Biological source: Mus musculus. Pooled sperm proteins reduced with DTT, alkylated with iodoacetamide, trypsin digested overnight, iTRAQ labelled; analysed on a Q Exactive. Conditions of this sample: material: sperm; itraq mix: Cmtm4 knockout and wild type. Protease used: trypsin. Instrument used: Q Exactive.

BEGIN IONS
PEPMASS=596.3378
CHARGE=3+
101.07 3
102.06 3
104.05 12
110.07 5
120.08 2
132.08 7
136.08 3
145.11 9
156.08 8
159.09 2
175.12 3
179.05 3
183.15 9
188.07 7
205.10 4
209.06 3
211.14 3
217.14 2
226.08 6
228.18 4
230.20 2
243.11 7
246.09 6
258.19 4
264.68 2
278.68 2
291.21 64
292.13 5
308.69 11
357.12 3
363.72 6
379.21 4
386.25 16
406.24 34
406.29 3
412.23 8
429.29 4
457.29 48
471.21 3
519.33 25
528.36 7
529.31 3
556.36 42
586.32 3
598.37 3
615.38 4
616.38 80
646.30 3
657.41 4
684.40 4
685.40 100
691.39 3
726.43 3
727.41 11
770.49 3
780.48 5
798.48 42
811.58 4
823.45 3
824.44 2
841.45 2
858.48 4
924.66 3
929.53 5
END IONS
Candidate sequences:
  (itraq4)-LQAVELMNQPLDK(itraq4) (prob. 0.99)
Mods: an iTRAQ 4-plex tag on the N-terminus and an iTRAQ 4-plex tag on K13 | Molecular formula: C73[13C]6H135N19[15N]2O23S | Precursor error: +0.7 ppm | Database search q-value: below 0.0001 | Protein match: Tektin-like protein 1 (Tektl1, Q9D4K7) | Protein's organism: Mus musculus | Precursor neutral mass: 1785.992 Da
What each peak is: [(291.21, "y1"), (406.24, "y2"), (519.33, "y3"), (616.38, "y4"), (308.69, "y4(2+)"), (858.48, "y6"), (258.19, "b1"), (386.25, "b2"), (457.29, "b3"), (556.36, "b4"), (685.40, "b5"), (798.48, "b6"), (929.53, "b7"), (598.37, "y4-H2O"), (726.43, "y5-H2O"), (727.41, "y5-NH3"), (363.72, "y5-H2O(2+)"), (841.45, "y6-NH3"), (780.48, "b6-H2O"), (230.20, "a1"), (429.29, "a3"), (528.36, "a4"), (657.41, "a5"), (770.49, "a6"), (183.15, "int(PL-CO)"), (211.14, "int(PL)"), (243.11, "int(NQ)"), (246.09, "int(MN)"), (101.07, "imm Q"), (102.06, "imm E"), (104.05, "imm M"), (145.11, "tag ion")]